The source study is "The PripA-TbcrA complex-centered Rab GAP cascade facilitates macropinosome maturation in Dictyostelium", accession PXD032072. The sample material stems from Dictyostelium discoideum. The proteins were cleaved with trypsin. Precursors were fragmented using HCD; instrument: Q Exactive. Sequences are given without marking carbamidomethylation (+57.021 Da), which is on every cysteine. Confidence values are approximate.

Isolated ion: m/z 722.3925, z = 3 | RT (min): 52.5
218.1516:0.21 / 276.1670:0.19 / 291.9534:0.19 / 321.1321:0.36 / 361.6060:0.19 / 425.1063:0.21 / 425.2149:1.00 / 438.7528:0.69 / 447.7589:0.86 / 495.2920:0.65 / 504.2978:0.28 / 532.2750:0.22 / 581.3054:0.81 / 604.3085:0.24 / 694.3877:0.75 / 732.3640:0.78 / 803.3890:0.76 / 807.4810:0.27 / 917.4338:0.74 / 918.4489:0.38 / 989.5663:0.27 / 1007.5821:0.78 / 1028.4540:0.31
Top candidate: KSVEHILSLLQNAEANAEAK
Estimated confidence: highly likely
Could also be: none in contention
PTMs: none | Cleavages seen: 10 of 19 | From protein: Large ribosomal subunit protein uL22 (rpl17, Q54NG2) | Taxon: Dictyostelium discoideum | Observed mass: 2164.156 Da
Matched peaks: y2 218.15 | b8-H2O++ 438.75 | b8++ 447.76 | b9-H2O++ 495.29 | b9++ 504.30 | y5 532.28 | b5 581.31 | b6 694.39 | y7 732.36 | y8 803.39 | b7 807.48 | y9 917.43 | b9-H2O 989.57 | b9 1007.58 | y10-NH3 1028.45